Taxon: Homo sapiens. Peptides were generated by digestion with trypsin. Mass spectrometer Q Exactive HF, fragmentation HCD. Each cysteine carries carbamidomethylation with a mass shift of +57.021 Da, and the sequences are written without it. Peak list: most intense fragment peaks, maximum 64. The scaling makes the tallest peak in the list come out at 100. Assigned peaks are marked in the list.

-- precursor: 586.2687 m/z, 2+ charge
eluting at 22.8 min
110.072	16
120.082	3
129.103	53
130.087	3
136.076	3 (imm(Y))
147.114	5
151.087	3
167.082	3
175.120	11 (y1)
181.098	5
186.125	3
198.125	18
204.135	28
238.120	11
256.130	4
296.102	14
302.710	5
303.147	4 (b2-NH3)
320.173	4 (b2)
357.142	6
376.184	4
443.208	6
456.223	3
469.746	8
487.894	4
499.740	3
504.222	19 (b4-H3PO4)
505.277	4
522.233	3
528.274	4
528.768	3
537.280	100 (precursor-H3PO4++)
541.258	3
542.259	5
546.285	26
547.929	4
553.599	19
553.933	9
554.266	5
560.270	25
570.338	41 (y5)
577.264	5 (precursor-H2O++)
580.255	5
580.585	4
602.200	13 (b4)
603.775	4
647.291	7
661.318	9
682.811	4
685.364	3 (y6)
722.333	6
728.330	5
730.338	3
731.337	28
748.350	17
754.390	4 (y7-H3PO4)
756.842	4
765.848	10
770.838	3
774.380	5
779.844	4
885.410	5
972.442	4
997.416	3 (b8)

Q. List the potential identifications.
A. YRS[Phospho]DPNLAR (confident, 99%)

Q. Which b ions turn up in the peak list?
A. b2, b4 and b8.

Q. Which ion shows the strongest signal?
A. The identity of the m/z 537.280 peak is precursor-H3PO4++: the whole peptide after loss of phosphoric acid.

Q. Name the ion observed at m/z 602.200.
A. Ion b4 is the peak at m/z 602.200: the first 4 residues (YRSD), charge 1+.

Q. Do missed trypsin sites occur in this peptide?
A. The enzyme failed to cut after R2, giving a count of 1.